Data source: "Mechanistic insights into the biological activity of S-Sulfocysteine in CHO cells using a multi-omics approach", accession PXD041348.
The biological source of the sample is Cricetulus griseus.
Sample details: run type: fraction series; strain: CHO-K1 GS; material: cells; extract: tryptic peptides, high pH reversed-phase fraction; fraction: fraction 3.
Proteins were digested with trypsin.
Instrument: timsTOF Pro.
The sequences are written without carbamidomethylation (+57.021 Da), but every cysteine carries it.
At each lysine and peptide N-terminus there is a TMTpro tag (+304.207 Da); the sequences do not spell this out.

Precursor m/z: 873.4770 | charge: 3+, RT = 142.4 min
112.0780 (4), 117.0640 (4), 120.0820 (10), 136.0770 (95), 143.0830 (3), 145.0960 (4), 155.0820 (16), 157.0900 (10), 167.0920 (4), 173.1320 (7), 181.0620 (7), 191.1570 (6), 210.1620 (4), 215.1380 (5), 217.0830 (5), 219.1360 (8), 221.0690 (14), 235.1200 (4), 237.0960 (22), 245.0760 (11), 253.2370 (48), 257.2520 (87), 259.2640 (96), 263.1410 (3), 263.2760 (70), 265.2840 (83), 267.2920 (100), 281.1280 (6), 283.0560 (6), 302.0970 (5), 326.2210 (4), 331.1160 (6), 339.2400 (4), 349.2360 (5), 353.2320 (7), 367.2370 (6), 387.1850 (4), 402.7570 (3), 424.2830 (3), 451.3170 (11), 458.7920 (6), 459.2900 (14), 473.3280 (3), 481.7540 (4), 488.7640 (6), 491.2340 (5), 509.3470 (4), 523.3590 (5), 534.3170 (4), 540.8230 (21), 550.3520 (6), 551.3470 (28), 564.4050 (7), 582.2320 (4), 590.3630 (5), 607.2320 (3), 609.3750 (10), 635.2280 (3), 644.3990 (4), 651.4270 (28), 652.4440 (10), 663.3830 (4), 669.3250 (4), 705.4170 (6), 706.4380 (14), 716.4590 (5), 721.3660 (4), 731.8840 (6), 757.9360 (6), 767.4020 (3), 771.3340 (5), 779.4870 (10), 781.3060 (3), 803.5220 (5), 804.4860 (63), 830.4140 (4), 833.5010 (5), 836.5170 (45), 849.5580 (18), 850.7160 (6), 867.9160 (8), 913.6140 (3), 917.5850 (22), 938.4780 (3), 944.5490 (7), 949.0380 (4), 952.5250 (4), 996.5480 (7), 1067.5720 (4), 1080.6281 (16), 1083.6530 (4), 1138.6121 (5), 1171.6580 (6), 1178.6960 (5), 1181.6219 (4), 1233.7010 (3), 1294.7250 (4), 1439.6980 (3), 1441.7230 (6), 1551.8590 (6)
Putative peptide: FVPGVIYVDEGAACGQSLK
Conf.: near certain
Calculated monoisotopic mass: 2617.4071 Da | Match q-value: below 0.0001 | Order not fixed by the main ion series: F1-V2, P3-G4, E10-G11
Ion assignments: {"451.3170": "y1 +K", "564.4050": "y2 +L", "651.4270": "y3 +S", "326.2210": "y3++", "779.4870": "y4 +Q", "836.5170": "y5 +G", "996.5480": "y6 +C", "1067.5720": "y7 +A", "1138.6121": "y8 +A", "1439.6980": "y11 +DEG", "551.3470": "b2 +FV", "705.4170": "b4 +PG", "804.4860": "b5 +V", "917.5850": "b6 +I", "1080.6281": "b7 +Y", "1294.7250": "b9 +VD", "1551.8590": "b12 +EGA", "424.2830": "a1", "523.3590": "a2", "302.0970": "int DEG", "120.0820": "imm. F", "136.0770": "imm. Y"}